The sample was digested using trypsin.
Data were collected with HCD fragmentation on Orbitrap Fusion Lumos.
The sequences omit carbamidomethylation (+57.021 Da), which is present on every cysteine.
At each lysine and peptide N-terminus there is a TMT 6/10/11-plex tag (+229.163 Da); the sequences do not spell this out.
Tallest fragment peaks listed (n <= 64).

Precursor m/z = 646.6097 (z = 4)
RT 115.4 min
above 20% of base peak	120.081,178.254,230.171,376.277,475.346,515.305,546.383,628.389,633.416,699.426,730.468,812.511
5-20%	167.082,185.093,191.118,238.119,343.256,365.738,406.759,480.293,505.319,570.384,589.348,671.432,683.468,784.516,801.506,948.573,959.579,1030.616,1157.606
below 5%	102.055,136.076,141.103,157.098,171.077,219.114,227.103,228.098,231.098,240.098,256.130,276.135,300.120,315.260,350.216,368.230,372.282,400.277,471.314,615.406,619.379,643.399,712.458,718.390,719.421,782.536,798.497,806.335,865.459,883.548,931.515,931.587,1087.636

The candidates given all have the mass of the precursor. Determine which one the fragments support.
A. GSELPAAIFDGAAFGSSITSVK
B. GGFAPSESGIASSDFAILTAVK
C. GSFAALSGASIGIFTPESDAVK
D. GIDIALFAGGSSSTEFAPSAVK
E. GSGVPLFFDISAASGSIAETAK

Answer: D

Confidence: near certain, 99%
Labelled peaks: {"376.277": "y(1)", "475.346": "y(2)", "546.383": "y(3)", "633.416": "y(4)", "730.468": "y(5)", "365.738": "y(5)(2+)", "801.506": "y(6)", "948.573": "y(7)", "400.277": "b(2)", "515.305": "b(3)", "628.389": "b(4)", "699.426": "b(5)", "812.511": "b(6)", "959.579": "b(7)", "1030.616": "b(8)", "1087.636": "b(9)", "615.406": "y(4)-H2O", "712.458": "y(5)-H2O", "372.282": "a(2)", "671.432": "a(5)", "784.516": "a(6)", "931.587": "a(7)", "157.098": "int(PS-CO)", "167.082": "int(PS-H2O)", "185.093": "int(PS)", "191.118": "int(FA-CO)", "219.114": "int(FA)", "231.098": "int(TE)", "238.119": "int(APS-H2O)", "256.130": "int(APS)", "276.135": "int(FAG)", "102.055": "E immonium", "120.081": "F immonium", "230.171": "cleaved tag"}